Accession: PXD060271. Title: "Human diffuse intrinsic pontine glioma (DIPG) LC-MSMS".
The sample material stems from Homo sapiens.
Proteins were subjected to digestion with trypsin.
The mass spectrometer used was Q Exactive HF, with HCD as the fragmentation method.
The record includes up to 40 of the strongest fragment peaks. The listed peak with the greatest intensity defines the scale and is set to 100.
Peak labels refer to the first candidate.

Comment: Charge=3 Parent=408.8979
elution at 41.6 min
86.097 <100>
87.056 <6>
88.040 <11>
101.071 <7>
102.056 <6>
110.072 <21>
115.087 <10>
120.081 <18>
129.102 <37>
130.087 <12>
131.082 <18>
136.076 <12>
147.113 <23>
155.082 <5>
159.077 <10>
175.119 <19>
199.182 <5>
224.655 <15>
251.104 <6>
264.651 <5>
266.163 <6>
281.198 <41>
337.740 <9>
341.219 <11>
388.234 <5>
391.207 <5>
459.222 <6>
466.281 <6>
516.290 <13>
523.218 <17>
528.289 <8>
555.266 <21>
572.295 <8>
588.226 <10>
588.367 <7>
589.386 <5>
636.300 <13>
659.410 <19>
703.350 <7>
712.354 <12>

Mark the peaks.
147.113 y1, 131.082 y2++, 523.218 y4, 636.300 y5, 266.163 b2, 589.386 b5, 129.102 y1-H2O, 130.087 y1-NH3, 459.222 y4-CH4SO, 86.097 immonium L/I, 87.056 immonium N, 88.040 immonium D, 110.072 immonium H

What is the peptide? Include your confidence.
HKPLLIDM(+15.99)NK
Chance of being right: 0.99

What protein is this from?
Plectin (PLEC, Q15149), residues 337 to 346.

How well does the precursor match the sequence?
Theoretical m/z = 408.8972, thus error = +1.8 ppm.

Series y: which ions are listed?
y1, y2, y4 and y5.

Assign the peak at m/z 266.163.
The ion b2 gives the peak at m/z 266.163; it corresponds to the first 2 residues (HK), charge 1+.